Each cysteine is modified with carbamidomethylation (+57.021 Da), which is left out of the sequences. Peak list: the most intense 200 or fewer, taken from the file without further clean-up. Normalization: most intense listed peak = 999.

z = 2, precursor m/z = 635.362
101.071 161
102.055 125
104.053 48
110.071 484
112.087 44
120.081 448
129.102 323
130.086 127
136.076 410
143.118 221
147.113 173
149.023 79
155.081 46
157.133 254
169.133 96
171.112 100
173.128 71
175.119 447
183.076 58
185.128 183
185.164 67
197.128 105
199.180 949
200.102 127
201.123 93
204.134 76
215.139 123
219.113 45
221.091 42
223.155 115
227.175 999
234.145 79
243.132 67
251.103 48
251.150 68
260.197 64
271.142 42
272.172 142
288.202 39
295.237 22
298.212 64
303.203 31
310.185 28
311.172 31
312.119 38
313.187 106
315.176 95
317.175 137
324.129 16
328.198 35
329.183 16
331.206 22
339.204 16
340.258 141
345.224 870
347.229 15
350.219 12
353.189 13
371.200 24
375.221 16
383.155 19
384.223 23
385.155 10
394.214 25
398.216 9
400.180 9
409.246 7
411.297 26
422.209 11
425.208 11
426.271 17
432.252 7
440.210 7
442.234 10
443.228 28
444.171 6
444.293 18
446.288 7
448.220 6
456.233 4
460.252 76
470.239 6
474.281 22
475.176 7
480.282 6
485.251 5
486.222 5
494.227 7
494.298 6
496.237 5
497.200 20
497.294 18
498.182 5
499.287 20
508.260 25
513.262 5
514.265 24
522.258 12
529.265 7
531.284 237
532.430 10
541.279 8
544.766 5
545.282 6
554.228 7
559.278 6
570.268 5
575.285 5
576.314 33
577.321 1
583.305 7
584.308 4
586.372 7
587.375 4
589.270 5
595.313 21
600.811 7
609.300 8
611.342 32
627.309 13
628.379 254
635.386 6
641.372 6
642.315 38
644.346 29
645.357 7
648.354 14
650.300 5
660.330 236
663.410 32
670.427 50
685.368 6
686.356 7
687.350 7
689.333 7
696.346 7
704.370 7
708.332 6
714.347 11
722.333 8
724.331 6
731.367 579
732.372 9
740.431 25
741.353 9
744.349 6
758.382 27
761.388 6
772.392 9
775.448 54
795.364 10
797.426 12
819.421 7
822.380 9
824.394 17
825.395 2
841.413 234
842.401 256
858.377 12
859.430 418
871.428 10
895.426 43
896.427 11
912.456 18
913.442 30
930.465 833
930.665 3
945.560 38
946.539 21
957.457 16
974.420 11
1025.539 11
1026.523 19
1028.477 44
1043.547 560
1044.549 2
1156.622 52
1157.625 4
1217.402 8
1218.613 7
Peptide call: ILLAQAEADGIR - almost certain, 99%
Mods: none
Stretches of unproven order: none
Annotation: 101.071: immonium Q, 102.055: immonium E, 112.087: immonium R-NH3, 143.118: int(GI-CO), 157.133: int(LA-CO), 171.112: int(GI), 175.119: y1, 185.128: int(LA), 199.180: a2, 200.102: int(AQ), 227.175: b2, 271.142: int(AQA), 288.202: y2, 298.212: int(LLA), 313.187: int(LAQ), 328.198: y3-NH3, 340.258: b3, 345.224: y3, 384.223: int(LAQA), 400.180: int(AQAE), 411.297: b4, 426.271: int(LLAQ), 443.228: y4-NH3, 460.252: y4, 514.265: y5-NH3, 531.284: y5, 642.315: y6-H2O, 660.330: y6, 714.347: y7-NH3, 731.367: y7, 732.372: y7+i, 841.413: y8-H2O, 842.401: y8-NH3, 859.430: y8, 912.456: y9-H2O, 913.442: y9-NH3, 930.465: y9, 1025.539: y10-H2O, 1026.523: y10-NH3, 1043.547: y10, 1044.549: y10+i, 1156.622: y11, 1157.625: y11+i

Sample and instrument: Derived from Schistosoma mansoni. Experimental condition: material: male head; time: adult, 45 days after mouse infection; sex: male. Proteolysis was carried out with trypsin.